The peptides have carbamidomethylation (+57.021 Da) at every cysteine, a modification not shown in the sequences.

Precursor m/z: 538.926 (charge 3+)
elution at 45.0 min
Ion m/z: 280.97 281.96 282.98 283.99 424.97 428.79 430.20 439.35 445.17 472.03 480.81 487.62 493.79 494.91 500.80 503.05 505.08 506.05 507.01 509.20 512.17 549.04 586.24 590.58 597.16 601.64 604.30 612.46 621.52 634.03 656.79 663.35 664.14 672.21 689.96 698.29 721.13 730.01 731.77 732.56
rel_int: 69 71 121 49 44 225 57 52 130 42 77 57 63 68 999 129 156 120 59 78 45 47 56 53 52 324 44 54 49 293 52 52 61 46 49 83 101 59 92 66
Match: DSESYRRFEAAQR [0.90]
Chemical formula: C67H103N23O24; Calculated mass: 1613.7546 Da; Matched intensity: 35%; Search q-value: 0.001; Taxon: Schizosaccharomyces pombe; Neutral mass: 1613.756 Da; Order not shown by the fragments: S2-E3, S4-E9, A10-R13
Assigned peaks: {"y10³⁺": 428.79, "y4": 445.17, "y12³⁺": 500.80, "y11-NH3²⁺ or y11-H2O²⁺": 698.29, "b12²⁺ or y6": 721.13}

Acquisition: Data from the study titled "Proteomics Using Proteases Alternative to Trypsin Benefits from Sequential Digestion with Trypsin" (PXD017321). This sample is of Schizosaccharomyces pombe OY26 origin. Conditions of this sample: strain: oy26; material: whole cell lysate; extract: in-gel digest with AspN. Digested with Asp-N. Acquisition details: instrument LTQ Orbitrap Elite, fragmentation CID. MS2 resolution: low (0.5 m/z tolerance).